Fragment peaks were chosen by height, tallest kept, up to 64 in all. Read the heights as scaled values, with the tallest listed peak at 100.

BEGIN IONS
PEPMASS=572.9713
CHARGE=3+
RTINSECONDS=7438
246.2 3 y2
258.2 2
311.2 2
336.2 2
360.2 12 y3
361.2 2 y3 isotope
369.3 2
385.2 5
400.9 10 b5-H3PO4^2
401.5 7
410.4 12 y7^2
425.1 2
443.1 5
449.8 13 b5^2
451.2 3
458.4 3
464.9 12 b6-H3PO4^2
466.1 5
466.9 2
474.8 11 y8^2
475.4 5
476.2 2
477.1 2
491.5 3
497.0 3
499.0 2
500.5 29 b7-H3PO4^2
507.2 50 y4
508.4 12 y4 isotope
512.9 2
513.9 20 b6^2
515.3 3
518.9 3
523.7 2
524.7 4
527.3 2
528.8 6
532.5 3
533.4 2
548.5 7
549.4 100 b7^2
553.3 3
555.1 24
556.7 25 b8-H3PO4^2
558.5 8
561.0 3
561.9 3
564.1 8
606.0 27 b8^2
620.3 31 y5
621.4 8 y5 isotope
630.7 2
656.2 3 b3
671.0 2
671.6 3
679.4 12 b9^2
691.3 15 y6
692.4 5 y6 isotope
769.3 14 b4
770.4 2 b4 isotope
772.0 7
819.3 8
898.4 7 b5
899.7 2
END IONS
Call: (+304.21)-AS(+79.97)LLEQALFNAR 0.99
Modified residues: a TMTpro tag on the N-terminus and phosphorylation on S2; Elemental formula: C67[13C]7H123N18[15N]2O24P; Theoretical neutral mass: 1715.8932 Da; Bonds covered: 8 of 11; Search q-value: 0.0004; From protein: Microtubule-actin cross-linking factor 1, isoforms 6/7 (Macf1, Q69ZZ9); Organism: Mus musculus; Observed mass: 1715.892 Da; Residues whose order the peaks leave open: A1-L3, A11-R12

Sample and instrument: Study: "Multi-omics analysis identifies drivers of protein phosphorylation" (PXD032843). Sample origin: Mus musculus. The sample: strain: Collaborative Cross strains (mixed in multiplex); material: kidney; treatment: fasted 6 hours; extract: Fe-NTA phosphopeptide enrichment; multiplexed samples: male and female mice of 58 Collaborative Cross strains plus pooled reference. Cleavage enzyme: trypsin. Frag. method: CID. Fragment tolerance: 0.5 m/z.